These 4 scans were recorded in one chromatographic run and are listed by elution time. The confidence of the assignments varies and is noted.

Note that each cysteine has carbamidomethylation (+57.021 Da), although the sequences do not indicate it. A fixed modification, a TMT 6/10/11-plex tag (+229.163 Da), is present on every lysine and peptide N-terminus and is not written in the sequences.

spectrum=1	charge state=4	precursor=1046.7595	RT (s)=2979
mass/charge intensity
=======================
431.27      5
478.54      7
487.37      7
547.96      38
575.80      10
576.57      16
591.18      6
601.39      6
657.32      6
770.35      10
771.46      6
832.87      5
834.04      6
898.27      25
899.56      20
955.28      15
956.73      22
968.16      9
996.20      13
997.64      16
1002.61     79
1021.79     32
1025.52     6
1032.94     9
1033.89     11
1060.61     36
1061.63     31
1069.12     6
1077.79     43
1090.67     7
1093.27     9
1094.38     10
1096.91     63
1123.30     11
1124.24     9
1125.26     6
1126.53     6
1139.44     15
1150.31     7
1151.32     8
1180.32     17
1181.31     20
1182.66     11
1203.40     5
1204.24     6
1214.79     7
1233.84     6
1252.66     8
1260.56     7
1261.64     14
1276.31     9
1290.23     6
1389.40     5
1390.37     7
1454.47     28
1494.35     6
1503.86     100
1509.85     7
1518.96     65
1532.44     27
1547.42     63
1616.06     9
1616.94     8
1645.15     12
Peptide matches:
* AGEP[Oxidation]GLQGPAGPP[Oxidation]GEKGEP[Oxidation]GDDGP[Oxidation]SGAEGPP[Oxidation]GPQGLAGQR [0.40]
* AGEP[Oxidation]GLQGPAGPP[Oxidation]GEKGEP[Oxidation]GDDGP[Oxidation]SGAEGPPGP[Oxidation]QGLAGQR [0.15]
* AGEP[Oxidation]GLQGPAGPP[Oxidation]GEKGEP[Oxidation]GDDGPSGAEGPP[Oxidation]GP[Oxidation]QGLAGQR [0.05]
* other [0.40]
Fragment assignments (first sequence): {"b18^2": 1060.61, "y28^2": 1454.47, "b7": 898.27, "b11": 1180.32, "b8": 955.28, "y10": 996.20, "b10": 1123.30, "y12^2": 575.80, "y38^3": 1276.31, "b10 iso1": 1124.24, "y11": 1093.27, "y22^2": 1032.94, "b22^2": 1260.56, "y12": 1150.31, "y16": 1494.35, "y18^2": 832.87, "b21^2": 1203.40}

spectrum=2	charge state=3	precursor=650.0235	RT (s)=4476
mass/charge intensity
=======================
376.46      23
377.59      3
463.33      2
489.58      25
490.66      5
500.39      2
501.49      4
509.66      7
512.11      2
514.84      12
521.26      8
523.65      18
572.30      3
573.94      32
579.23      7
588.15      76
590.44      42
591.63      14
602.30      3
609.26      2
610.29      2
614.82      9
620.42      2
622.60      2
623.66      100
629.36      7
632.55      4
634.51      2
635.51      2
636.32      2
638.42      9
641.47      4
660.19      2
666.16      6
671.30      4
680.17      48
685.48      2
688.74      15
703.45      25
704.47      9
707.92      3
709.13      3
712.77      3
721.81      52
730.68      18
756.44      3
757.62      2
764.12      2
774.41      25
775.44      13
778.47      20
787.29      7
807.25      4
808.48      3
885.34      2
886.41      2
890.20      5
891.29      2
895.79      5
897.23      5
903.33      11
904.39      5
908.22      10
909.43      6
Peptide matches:
* GGNN[Deamidated]SFTHEALTLK [0.55]
* GGN[Deamidated]NSFTHEALTLK [0.35]
Protein: Signal recognition particle receptor subunit alpha (SRPRA, P08240)
Fragment assignments (first sequence): {"b10^2": 623.66, "b9^2": 588.15, "b11^2": 680.17, "y3": 590.44, "y4": 703.45, "y5": 774.41, "y1": 376.46, "b12^2": 730.68, "b8^2": 523.65, "y10^2": 688.74, "y3 iso1": 591.63, "y5 iso1": 775.44, "y6": 903.33, "b7": 908.22, "y4 iso1": 704.47, "y7^2": 521.26, "y6 iso1": 904.39, "b6": 807.25, "y5-18": 756.44, "y1 iso1": 377.59, "y4-18": 685.48, "b5": 660.19, "y5-18 iso1": 757.62}

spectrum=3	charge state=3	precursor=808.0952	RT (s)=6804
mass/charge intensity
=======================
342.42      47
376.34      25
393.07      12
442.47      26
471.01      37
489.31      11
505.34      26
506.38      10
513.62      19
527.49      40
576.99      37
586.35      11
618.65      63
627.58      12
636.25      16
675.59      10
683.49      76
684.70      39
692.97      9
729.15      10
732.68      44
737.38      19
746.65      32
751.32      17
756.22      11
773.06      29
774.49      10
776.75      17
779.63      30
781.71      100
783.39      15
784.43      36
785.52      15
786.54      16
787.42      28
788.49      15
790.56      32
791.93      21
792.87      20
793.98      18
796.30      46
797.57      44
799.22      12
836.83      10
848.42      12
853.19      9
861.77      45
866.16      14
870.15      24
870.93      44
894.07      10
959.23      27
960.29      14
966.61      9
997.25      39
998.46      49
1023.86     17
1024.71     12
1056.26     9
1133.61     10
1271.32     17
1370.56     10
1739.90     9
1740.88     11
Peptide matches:
* GNIDNNTPYAN[Deamidated]SFTPPIK [0.55]
* GNIDNN[Deamidated]TPYANSFTPPIK [0.10]
* GNIDN[Deamidated]NTPYANSFTPPIK [0.10]
* GN[Deamidated]IDNNTPYANSFTPPIK [0.10]
* other [0.15]
Protein: EGF-like repeat and discoidin I-like domain-containing protein 3 (EDIL3, O43854)
Fragment assignments (first sequence): {"y4": 683.49, "y4^2": 342.42, "b14-18^2": 861.77, "y11^2": 732.68, "y5": 784.43, "b12^2": 746.65, "y1": 376.34, "b12-18^2": 737.38, "b17^2": 1023.86, "b10-18^2": 636.25, "y12^2": 783.39, "y5 iso1": 785.52, "y5^2": 393.07, "b14 iso1": 1740.88, "y3": 586.35, "y2": 489.31, "y8": 1133.61, "y12-18^2": 774.49, "y10-18^2": 675.59, "b14": 1739.90}

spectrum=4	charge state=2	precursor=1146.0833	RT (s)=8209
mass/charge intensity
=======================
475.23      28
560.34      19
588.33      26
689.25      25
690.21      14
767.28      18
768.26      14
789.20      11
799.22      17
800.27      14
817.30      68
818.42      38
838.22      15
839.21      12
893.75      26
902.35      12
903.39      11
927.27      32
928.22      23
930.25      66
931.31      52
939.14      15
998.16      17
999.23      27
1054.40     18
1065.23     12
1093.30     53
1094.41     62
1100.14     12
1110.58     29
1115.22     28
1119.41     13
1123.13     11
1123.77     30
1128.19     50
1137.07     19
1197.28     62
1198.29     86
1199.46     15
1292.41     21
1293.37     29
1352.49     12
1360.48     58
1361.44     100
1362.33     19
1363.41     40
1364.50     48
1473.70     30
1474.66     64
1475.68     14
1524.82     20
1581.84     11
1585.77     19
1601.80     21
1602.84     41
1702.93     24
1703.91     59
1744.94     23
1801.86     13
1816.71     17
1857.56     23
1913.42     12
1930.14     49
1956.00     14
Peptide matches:
* MNLTQLYGSNTAGYIVCR selected as M+1 [0.60]
* MNLTQLYGSN[Deamidated]TAGYIVCR [0.35]
Protein: Nuclear pore complex protein Nup160 (NUP160, Q12769)
Fragment assignments (first sequence): {"b5": 817.30, "b6": 930.25, "y11": 1197.28, "y12": 1360.48, "b7": 1093.30, "y17": 1930.14, "b5 iso1": 818.42, "y13": 1473.70, "b2": 475.23, "b3": 588.33, "b4": 689.25, "y15": 1702.93, "y14": 1601.80, "a3": 560.34, "y6": 767.28, "b5-18": 799.22, "y7": 838.22, "y8": 939.14, "b4 iso1": 690.21, "b16": 1956.00, "a6": 902.35, "a5": 789.20}

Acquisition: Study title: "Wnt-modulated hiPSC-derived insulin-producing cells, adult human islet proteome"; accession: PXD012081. Sampled organism(s): Homo sapiens. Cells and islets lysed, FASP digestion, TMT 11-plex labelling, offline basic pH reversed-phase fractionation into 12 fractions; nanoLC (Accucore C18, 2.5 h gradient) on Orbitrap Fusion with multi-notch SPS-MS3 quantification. Conditions of this sample: run type: fraction series; material: hiPSC-derived pancreatic endocrine cells and adult pancreatic islets (mixed in TMT pool); extract: basic pH reversed-phase peptide fraction. Proteins were proteolysed with trypsin. Spectra from Orbitrap Fusion, fragmentation method CID. Fragment m/z values are accurate only to about 0.5.